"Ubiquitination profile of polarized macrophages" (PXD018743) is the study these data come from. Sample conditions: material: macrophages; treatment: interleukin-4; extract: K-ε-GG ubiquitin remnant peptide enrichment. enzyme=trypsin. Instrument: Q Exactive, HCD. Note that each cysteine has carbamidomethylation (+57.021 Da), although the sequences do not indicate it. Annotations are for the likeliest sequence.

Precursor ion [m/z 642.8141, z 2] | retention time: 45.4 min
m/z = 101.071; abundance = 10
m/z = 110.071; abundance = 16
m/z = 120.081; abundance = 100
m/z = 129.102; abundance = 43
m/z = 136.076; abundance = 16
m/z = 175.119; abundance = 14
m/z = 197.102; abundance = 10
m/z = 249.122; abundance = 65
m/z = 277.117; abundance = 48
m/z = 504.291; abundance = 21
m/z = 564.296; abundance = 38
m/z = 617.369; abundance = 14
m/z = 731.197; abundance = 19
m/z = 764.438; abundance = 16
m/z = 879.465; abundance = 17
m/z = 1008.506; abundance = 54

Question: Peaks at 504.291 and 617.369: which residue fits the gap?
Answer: The difference is 113.078, which corresponds to leucine or isoleucine (L/I), residue mass 113.084.

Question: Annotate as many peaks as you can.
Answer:
175.119  y(1)
504.291  y(3)
617.369  y(4)
764.438  y(5)
879.465  y(6)
1008.506  y(7)
277.117  b(2)
249.122  a(2)
120.081  immonium F

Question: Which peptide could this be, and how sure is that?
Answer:
* FEEDFISK[GG]R: 0.99

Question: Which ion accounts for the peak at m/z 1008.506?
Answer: m/z 1008.506: y(7), the last 7 residues (EDFISKR), charge 1+.

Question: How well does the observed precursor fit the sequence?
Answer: Calc. m/z 642.8146, error -0.8 ppm.